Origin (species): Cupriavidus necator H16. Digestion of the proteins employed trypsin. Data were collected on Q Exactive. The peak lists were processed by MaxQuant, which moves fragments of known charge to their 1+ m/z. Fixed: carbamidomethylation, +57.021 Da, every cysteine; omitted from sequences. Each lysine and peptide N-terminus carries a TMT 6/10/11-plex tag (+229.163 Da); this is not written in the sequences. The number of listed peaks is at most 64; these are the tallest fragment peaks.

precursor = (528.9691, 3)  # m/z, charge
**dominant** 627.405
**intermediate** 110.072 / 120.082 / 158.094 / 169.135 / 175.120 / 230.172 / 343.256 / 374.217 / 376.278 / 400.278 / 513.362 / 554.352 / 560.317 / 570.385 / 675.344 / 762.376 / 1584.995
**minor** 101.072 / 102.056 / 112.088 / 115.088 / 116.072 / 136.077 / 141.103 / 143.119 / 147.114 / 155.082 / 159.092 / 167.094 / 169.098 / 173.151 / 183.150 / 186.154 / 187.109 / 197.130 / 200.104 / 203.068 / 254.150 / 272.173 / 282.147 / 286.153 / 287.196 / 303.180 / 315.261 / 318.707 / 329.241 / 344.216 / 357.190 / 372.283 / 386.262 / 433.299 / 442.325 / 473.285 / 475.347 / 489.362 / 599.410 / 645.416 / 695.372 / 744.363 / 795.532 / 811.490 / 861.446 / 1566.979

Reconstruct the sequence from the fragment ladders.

Precursor m/z = 528.9691, charge = 3+, neutral mass = 1583.885 Da.

y ladder from the C-terminus, baseline water + proton = 19.018:
y1 175.120: +156.102 = R
y2 303.180: +128.060 = Q
y3 374.217: +71.037 = A
y4 473.285: +99.068 = V
y5 560.317: +87.032 = S
y6 675.344: +115.027 = D
y7 762.376: +87.032 = S
y8 861.446: +99.070 = V
End of the y ladder to MH+: 723.45 = unidentified residues

Beginning at a proton (1.007), read the b ions from the N-terminus:
b1 287.196: +286.189 = G with the terminal +229.16
b2 400.278: +113.082 = L/I
b3 513.362: +113.084 = L/I
b4 570.385: +57.023 = G
b5 627.405: +57.020 = G

Across the two ladders, b 627.405 to the complement of y 861.446: 97.05 = P

Match: GILGGPVSDSVAQR, calculated mass 1583.883 Da. Note that the steps do not separate L from I.

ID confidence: secure
Fragment assignments: 627.405 is b5; 230.172 is tag ion; 175.120 is y1; 762.376 is y7; 570.385 is b4; 560.317 is y5; 400.278 is b2; 169.135 is PV-CO internal; 513.362 is b3; 158.094 is y1-NH3; 675.344 is y6; 374.217 is y3; 372.283 is a2; 287.196 is b1; 861.446 is y8; 599.410 is a5; 112.088 is immonium R-NH3; 101.072 is immonium Q; 473.285 is y4; 155.082 is GP internal; 169.098 is VS-H2O internal; 197.130 is PV internal; 286.153 is y2-NH3; 357.190 is y3-NH3; 254.150 is GPV internal; 303.180 is y2; 187.109 is VS internal; 200.104 is AQ internal; 744.363 is y7-H2O; 203.068 is SD internal